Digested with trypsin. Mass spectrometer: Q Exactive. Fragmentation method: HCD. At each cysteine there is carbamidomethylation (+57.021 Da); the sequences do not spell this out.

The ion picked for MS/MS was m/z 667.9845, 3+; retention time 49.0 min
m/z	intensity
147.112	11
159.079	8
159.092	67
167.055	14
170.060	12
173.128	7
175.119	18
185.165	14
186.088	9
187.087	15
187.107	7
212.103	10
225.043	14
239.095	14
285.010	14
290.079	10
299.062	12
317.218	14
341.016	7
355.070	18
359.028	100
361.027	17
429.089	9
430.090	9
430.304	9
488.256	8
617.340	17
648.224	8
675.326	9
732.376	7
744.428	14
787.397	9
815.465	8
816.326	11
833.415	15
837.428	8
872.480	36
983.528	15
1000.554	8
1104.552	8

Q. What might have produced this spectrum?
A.
#1 ASAECEPAWQGAGQEIGLK 99%

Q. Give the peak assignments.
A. 147.112 y1, 159.079 b2, 159.092 imm W, 186.088 internal GAG, 212.103 b3-18, 317.218 y3, 430.304 y4, 648.224 b6, 744.428 y7, 815.465 y8, 816.326 b8, 872.480 y9, 983.528 y10-17, 1000.554 y10

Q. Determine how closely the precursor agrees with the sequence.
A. m/z (calc) = 667.9827; error = +2.7 ppm.

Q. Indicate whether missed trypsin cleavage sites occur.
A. Missed sites: 0.

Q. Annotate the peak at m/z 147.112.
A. The ion y1 accounts for m/z 147.112: the last residue (K), charge 1+.